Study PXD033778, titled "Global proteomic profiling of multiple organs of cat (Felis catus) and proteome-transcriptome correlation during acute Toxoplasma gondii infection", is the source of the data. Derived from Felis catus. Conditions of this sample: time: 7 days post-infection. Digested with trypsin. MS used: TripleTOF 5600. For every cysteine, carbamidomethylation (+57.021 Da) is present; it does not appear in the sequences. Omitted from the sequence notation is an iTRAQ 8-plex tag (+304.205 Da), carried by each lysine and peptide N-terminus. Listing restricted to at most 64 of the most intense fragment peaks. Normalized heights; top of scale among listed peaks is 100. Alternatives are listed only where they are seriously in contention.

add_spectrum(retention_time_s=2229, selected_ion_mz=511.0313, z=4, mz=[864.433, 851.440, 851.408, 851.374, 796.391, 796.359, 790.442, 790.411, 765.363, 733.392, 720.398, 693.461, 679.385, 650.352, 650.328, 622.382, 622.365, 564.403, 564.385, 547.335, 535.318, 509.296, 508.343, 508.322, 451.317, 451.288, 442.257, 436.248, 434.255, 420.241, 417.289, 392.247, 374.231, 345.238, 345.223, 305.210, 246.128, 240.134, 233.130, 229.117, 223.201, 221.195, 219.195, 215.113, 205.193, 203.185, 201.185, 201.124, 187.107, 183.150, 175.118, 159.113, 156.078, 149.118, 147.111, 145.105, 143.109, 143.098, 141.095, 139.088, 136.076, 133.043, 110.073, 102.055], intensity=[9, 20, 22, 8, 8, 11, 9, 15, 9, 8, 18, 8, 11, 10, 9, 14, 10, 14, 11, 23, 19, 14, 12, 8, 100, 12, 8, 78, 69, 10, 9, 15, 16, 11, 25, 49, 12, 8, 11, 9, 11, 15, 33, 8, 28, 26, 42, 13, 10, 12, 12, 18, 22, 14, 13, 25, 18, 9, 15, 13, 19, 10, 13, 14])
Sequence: EIADGLCLEVEGK
Confidence: 99%
Could also be: none close
Mods: only the fixed ones | Formula: C74[13C]14H149N21[15N]2O29S | Monoisotopic mass: 2040.1023 Da | Share of listed intensity explained: 26%
Ions assigned: 102.055 (imm(E)); 133.043 (imm(C(cam))); 305.210 (intact tag); 434.255 (b1); 451.317 (y1); 508.343 (y2); 547.335 (b2); 733.392 (b4); 790.411 (b5)